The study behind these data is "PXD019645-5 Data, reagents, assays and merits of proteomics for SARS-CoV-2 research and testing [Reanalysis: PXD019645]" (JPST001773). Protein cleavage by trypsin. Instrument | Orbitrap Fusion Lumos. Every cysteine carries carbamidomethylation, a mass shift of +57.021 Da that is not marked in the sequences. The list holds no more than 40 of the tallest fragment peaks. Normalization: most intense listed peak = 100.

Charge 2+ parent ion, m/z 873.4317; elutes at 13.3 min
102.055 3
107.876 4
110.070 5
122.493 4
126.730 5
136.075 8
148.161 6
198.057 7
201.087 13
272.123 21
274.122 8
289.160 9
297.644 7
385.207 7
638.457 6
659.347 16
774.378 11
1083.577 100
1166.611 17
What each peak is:
289.16	y2 +NR
659.35	y5 +QLE
774.38	y6 +D
1083.58	y9 +PLV
201.09	b2 +AE
272.12	b3 +A
385.21	b4 +L
1166.61	y10-64
102.06	immonium E
Shortlist:
1) AEALMM[Oxidation]PLVDQLENR - 75%
2) AEALM[Oxidation]MPLVDQLENR - 25%
These differ only in where the modification sits.